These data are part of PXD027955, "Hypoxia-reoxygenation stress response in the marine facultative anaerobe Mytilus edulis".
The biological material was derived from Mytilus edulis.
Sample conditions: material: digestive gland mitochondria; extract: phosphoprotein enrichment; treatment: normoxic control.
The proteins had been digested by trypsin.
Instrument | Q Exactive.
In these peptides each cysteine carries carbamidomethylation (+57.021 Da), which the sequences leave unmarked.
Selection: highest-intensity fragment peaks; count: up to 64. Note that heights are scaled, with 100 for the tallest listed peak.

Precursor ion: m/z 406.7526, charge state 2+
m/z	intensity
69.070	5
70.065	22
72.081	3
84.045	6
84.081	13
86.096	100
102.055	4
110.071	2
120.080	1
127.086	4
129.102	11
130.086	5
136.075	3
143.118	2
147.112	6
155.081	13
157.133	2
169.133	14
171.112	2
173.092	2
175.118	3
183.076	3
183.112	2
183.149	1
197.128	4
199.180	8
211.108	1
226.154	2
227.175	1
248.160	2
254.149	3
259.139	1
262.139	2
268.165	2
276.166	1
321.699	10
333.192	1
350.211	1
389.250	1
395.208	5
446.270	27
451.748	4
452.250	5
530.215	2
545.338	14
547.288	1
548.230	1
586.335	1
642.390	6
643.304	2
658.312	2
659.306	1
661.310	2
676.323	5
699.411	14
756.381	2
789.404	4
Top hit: IGPVGLTR
Probability correct: 0.99
Other possibilities: -
Elemental formula: C36H65N11O10
Calculated monoisotopic mass: 811.4916 Da
Explained intensity: 67%
Bond coverage: 7 of 7
Protein match: SLC25A2_15 (MEDL_43792, A0A8S3TBP2)
Position in protein: 184-191
Protein's organism: Mytilus edulis
Observed mass: 811.491 Da
Order not shown by the fragments: none
Peak assignments: 70.065 is imm P; 72.081 is imm V; 86.096 is imm L/I; 127.086 is internal GP-CO; 143.118 is a2; 155.081 is internal GP; 169.133 is internal PV-CO; 171.112 is b2; 175.118 is y1; 197.128 is internal PV; 254.149 is internal GPV; 259.139 is y2-NH3; 268.165 is b3; 276.166 is y2; 321.699 is y6++; 350.211 is y7++; 389.250 is y3; 446.270 is y4; 545.338 is y5; 642.390 is y6; 699.411 is y7